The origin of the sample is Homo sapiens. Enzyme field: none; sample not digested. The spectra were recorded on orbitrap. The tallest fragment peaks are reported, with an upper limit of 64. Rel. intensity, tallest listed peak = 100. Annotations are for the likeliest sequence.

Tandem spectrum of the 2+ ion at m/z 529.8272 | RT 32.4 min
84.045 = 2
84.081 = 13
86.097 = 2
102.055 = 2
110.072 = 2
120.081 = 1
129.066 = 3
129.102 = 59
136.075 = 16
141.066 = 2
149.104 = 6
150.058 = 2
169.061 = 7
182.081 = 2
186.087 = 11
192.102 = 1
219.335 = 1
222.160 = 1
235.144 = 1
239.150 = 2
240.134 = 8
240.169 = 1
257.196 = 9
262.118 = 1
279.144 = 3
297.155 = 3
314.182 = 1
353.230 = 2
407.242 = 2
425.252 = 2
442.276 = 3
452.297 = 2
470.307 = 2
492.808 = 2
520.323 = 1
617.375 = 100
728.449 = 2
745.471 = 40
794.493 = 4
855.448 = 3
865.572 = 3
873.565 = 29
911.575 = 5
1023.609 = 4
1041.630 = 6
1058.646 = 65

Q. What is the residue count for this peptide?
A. 9 residues long.

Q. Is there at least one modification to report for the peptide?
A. No reportable modification.

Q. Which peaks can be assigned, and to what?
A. {"y5": 617.375, "prec": 1058.646, "y6": 745.471, "y7": 873.565, "K-NH3 immonium": 84.081, "b2": 186.087, "int KK": 257.196, "b2-NH3": 169.061, "b7": 794.493, "b3-NH3": 297.155, "b4": 442.276, "b4-NH3": 425.252, "int PVR": 353.230, "Q-NH3 immonium": 84.045, "int PVRV": 452.297, "y6-NH3": 728.449, "F immonium": 120.081, "y4": 520.323, "b3": 314.182}

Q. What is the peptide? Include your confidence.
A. GQKKPVRVF
P(correct): 0.99
Competing matches: none

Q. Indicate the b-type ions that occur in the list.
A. b2, b3, b4 and b7.

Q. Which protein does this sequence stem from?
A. SWI/SNF-related matrix-associated actin-dependent regulator of chromatin subfamily A member 1 (SMARCA1, P28370), residues 600 to 608.